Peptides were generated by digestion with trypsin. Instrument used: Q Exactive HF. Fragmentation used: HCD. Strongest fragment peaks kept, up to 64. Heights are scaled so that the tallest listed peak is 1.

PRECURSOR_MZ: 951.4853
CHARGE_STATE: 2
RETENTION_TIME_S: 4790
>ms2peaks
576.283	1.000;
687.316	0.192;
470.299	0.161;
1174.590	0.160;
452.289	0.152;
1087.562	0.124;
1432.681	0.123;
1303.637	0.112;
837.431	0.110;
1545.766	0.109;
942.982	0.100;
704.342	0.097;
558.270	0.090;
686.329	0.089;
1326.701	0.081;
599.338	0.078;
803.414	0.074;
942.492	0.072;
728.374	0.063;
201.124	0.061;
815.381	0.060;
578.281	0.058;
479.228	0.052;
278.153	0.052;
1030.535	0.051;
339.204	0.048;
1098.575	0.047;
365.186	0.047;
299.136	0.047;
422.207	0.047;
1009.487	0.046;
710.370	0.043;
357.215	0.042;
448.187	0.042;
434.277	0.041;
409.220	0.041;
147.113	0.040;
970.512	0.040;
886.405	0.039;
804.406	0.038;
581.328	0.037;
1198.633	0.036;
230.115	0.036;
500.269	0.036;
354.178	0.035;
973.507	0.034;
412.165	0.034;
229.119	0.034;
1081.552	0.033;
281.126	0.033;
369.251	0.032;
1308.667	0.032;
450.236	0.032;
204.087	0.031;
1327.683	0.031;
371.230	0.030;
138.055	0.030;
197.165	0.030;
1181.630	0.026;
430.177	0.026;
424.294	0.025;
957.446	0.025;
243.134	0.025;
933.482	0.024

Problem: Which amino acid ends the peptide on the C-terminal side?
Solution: Lysine, K.

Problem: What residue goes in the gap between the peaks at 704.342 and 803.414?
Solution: The gap comes to 99.072. The residue that fits is valine (V), residue mass 99.068.

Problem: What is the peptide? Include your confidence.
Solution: EVKLEESGGGLVQPGGSMK
Estimated probability: 85%
Close rivals: EVKIEESGGGLVQPGGSMK [10%]
Leucine and isoleucine cannot be told apart here.

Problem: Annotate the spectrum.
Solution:
y1: 147.113
a2: 201.124
b2: 229.119
int(LE): 243.134
y2: 278.153
int(PGGS): 299.136
b3-H2O: 339.204
b3: 357.215
y3: 365.186
int(KLE): 371.230
y4: 422.207
int(PGGSM): 430.177
y9-NH3++: 450.236
b4-H2O: 452.289
b4: 470.299
y5: 479.228
int(KLEE): 500.269
y6-H2O: 558.270
y6: 576.283
b5-H2O: 581.328
b5: 599.338
y7-H2O: 686.329
y7-NH3: 687.316
y7: 704.342
b6-H2O: 710.370
b6: 728.374
y8: 803.414
b17-NH3++: 804.406
y17++: 837.431
precursor-H2O++: 942.492
precursor-NH3++: 942.982
y10: 973.507
y11: 1030.535
b11-H2O: 1081.552
y12: 1087.562
y13: 1174.590
b12: 1198.633
y14: 1303.637
b13-H2O: 1308.667
b13: 1326.701
y15: 1432.681
y16: 1545.766

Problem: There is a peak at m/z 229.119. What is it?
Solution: mz=229.119; ion=b2; description=the first 2 residues (EV), charge 1+

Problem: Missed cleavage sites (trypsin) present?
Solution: Yes; the enzyme missed 1, after K3.

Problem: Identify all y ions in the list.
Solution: y1, y2, y3, y4, y5, y6, y7, y8, y10, y11, y12, y13, y14, y15, y16 and y17.

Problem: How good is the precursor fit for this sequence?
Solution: The calculated m/z comes out at 951.4855, for an error of -0.2 ppm.